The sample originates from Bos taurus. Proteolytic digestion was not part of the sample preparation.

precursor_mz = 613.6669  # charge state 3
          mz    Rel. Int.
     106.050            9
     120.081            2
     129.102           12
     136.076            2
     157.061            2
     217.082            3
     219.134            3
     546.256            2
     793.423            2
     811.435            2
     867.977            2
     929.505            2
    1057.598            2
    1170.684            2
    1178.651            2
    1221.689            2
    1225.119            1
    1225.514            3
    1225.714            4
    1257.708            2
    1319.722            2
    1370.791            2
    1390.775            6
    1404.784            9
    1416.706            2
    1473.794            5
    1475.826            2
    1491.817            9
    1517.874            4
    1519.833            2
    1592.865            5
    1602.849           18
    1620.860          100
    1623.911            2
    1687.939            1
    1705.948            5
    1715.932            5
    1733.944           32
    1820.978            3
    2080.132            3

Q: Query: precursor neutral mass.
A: The neutral mass is 1837.979 Da, from (m/z − 1.00728) × 3.

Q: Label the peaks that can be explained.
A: b15 at 1620.860, b16 at 1733.944, b15-H2O at 1602.849, b14 at 1491.817, y1 at 106.050, b13 at 1390.775, b14-H2O at 1473.794, a15 at 1592.865, a16 at 1705.948, b16-H2O at 1715.932, b2 at 217.082, y2 at 219.134, y12-H2O at 1257.708, b12 at 1319.722, immonium F at 120.081, b5-H2O at 546.256

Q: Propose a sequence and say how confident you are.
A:
#1 TDFTVKTKKGNVATEIS | 99%